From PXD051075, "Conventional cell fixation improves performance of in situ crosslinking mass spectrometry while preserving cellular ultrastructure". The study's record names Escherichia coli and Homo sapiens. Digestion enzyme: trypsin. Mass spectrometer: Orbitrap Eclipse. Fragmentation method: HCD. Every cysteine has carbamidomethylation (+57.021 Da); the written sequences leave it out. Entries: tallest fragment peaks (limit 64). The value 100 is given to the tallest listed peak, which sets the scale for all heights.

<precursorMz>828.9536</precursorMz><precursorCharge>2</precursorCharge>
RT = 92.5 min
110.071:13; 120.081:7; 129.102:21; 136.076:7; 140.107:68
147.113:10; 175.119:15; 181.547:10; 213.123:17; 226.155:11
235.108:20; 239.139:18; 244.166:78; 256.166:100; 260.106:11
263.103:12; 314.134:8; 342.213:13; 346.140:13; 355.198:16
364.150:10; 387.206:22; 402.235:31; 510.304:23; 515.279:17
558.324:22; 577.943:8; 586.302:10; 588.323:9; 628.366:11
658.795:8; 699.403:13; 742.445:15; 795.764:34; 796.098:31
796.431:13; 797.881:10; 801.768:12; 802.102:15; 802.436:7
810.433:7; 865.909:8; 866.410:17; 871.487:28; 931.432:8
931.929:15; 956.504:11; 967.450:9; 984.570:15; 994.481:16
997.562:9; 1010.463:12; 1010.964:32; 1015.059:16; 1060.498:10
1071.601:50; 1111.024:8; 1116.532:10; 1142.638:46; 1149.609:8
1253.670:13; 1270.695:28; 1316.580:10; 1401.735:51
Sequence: AK[Propionyl]MQASIEK[Propionyl]GGSLPK, strong
Modifications: propionylation on K2 and propionylation on K9
Molecular formula: C72H125N19O23S
Theoretical neutral mass: 1655.8916 Da
Intensity explained: 46%
Backbone bonds with an ion: 10 of 14
Neutral mass: 1655.893 Da
Peak identities: y1-H2O (129.102), y1 (147.113), y2-H2O (226.155), b2-NH3 (239.139), y2 (244.166), b2 (256.166), internal MQ (260.106), internal GSLP (355.198), b3 (387.206), y6 (558.324), b5 (586.302), y7 (742.445), y8 (871.487), y9 (984.570), y10 (1071.601), y11 (1142.638), y12-NH3 (1253.670), y12 (1270.695), y13 (1401.735)